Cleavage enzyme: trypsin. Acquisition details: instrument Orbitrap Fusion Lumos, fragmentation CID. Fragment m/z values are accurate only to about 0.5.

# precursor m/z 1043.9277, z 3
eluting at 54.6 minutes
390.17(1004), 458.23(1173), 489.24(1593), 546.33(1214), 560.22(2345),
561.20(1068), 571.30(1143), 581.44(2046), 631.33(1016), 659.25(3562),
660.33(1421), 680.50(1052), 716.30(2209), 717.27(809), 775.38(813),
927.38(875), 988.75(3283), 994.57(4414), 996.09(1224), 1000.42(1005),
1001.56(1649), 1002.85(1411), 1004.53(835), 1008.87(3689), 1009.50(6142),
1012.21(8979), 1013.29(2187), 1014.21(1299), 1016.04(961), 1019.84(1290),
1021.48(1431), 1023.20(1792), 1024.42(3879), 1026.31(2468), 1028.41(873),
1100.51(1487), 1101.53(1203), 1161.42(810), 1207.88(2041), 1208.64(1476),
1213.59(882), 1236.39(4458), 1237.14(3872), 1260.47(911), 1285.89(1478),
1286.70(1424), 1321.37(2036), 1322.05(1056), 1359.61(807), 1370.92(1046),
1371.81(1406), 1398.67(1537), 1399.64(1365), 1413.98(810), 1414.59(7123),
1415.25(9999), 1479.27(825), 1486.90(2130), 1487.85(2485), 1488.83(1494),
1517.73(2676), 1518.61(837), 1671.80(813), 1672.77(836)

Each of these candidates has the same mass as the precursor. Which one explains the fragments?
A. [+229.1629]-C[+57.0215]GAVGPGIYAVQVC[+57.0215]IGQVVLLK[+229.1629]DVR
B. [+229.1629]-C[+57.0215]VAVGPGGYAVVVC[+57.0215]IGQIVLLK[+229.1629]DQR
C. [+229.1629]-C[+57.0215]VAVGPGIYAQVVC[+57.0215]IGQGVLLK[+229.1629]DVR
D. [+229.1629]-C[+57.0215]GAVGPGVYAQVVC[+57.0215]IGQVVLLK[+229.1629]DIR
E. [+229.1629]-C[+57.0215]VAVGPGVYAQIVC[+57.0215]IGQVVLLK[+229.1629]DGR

Answer: B

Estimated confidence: 99%
Ions assigned:
| m/z | ion |
|---|---|
| 390.17 | b1+ |
| 489.24 | b2+ |
| 560.22 | b3+ |
| 561.20 | b3+ iso1 |
| 631.33 | a4+ |
| 659.25 | b4+ |
| 660.33 | b4+ iso1 |
| 680.50 | b12++ |
| 716.30 | b5+ |
| 717.27 | b5+ iso1 |
| 775.38 | y4+ |
| 927.38 | b8+ |
| 1001.56 | y6+ |
| 1016.04 | b18++ |
| 1100.51 | y7+ |
| 1101.53 | y7+ iso1 |
| 1161.42 | b10+ |
| 1207.88 | y20++ |
| 1213.59 | y8+ |
| 1236.39 | y21++ |
| 1260.47 | b11+ |
| 1285.89 | y22++ |
| 1321.37 | y23++ |
| 1359.61 | b12+ |
| 1370.92 | y24++ |
| 1398.67 | y10+ |
| 1399.64 | y10+ iso1 |
| 1414.59 | b23++ |
| 1671.80 | y12+ |
| 1672.77 | y12+ iso1 |